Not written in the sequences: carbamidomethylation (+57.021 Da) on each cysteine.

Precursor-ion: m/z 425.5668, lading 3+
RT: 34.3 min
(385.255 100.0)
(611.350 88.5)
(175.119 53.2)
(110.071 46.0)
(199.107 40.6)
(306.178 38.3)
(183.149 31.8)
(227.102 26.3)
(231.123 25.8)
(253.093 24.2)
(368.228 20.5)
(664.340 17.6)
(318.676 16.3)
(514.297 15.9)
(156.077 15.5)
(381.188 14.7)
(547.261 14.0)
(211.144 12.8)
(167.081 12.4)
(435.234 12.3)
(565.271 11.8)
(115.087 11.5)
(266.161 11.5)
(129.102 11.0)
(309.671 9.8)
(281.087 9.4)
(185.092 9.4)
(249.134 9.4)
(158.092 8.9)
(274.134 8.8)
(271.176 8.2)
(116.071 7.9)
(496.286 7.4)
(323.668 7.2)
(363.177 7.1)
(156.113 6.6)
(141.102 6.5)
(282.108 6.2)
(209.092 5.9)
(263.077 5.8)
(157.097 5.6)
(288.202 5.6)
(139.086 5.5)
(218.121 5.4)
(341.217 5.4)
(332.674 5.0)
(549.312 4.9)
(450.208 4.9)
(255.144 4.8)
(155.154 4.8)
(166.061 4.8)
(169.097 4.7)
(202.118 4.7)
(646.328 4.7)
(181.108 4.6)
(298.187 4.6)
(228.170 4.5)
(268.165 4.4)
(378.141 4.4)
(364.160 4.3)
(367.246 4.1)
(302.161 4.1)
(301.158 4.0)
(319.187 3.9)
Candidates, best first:
  KHDPSVPEPIR | near certain
Theoretical neutral mass: 1273.6779 Da
Share of listed intensity explained: 75%
Fragment annotation:
* 385.255 = y3+
* 611.350 = y5+
* 175.119 = y1+
* 110.071 = Imm-H
* 199.107 = internal PE-CO
* 306.178 = y5++
* 183.149 = internal PI-CO
* 227.102 = internal PE
* 253.093 = internal HD
* 368.228 = y3-NH3+
* 664.340 = b6+
* 514.297 = y4+
* 381.188 = b3+
* 547.261 = b5-H2O+
* 211.144 = internal PI
* 167.081 = internal PS-H2O
* 565.271 = b5+
* 266.161 = b2+
* 185.092 = internal PS
* 249.134 = b2-NH3+
* 158.092 = y1-NH3+
* 274.134 = b5-H2O++
* 271.176 = y2-NH3+
* 496.286 = y4-H2O+
* 323.668 = b6-H2O++
* 363.177 = b3-H2O+
* 209.092 = internal PE-H2O
* 157.097 = internal PS-CO
* 288.202 = y2+
* 332.674 = b6++
* 646.328 = b6-H2O+
* 364.160 = b3-NH3+
* 367.246 = y3-H2O+

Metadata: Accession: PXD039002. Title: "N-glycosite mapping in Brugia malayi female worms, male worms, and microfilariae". The sample material stems from Brugia malayi. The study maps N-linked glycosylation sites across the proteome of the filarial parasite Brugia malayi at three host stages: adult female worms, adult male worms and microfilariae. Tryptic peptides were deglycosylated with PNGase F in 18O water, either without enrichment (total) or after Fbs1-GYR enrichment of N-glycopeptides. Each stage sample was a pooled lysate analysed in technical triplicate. Proteins were cut into peptides with trypsin. Instrument = Q Exactive; fragmentation = HCD.